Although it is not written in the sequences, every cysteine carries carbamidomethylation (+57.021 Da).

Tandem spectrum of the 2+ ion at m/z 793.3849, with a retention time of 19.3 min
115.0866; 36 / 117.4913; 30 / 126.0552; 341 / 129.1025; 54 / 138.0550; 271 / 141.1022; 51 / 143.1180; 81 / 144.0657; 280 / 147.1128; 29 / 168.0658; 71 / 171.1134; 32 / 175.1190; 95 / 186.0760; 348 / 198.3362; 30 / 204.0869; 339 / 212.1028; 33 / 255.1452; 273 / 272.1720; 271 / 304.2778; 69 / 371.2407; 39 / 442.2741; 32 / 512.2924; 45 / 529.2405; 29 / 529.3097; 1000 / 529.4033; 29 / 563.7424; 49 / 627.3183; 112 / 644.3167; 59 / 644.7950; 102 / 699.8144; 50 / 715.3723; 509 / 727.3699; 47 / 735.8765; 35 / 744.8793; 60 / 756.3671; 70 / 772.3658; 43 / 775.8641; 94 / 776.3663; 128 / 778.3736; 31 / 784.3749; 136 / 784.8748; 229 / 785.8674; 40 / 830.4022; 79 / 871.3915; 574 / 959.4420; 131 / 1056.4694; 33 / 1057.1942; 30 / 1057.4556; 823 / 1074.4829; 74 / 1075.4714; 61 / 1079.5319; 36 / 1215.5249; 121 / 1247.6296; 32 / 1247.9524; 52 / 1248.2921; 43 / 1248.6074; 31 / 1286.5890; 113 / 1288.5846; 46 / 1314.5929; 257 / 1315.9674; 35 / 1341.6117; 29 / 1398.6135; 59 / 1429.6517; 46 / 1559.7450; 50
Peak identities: 143.1180 -> a2, 171.1134 -> b2, 175.1190 -> y1, 255.1452 -> y2-NH3, 272.1720 -> y2, 371.2407 -> y3, 442.2741 -> y4, 512.2924 -> b6, 529.3097 -> y5, 563.7424 -> b12-H2O²⁺, 627.3183 -> b7, 699.8144 -> y14-NH3²⁺, 715.3723 -> y7, 756.3671 -> b8, 784.3749 -> precursor-H2O²⁺, 784.8748 -> precursor-NH3²⁺, 830.4022 -> y8, 871.3915 -> b9, 959.4420 -> y9, 1056.4694 -> y10-H2O, 1057.4556 -> b11, 1074.4829 -> y10, 1215.5249 -> b13, 1314.5929 -> b14, 1341.6117 -> y13-NH3, 1398.6135 -> y14-NH3
Candidate: AVGGARDEDADSAVPR [confident, 99%]
Mods: none; Formula: C63H104N22O26; Calculated mass: 1584.7492 Da; Matched intensity: 61%; Backbone bonds with an ion: 10 of 15; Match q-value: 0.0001; Residues whose order the peaks leave open: A1-V2, G3-R6, A10-D11

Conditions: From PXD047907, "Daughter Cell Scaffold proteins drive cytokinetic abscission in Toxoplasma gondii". This sample is of Toxoplasma gondii GT1 origin. The study characterises Daughter Cell Scaffold proteins (DCS1, DCS2, PP2A-B2/DCS3) needed for cytokinetic abscission in Toxoplasma gondii tachyzoites. HA-tagged auxin-degradable strains and the parental Tir1 strain were used in anti-HA co-immunoprecipitations, with input and bound fractions analysed by mass spectrometry to find interacting partners. Proteins were proteolysed with trypsin. Acquisition was done on Q Exactive.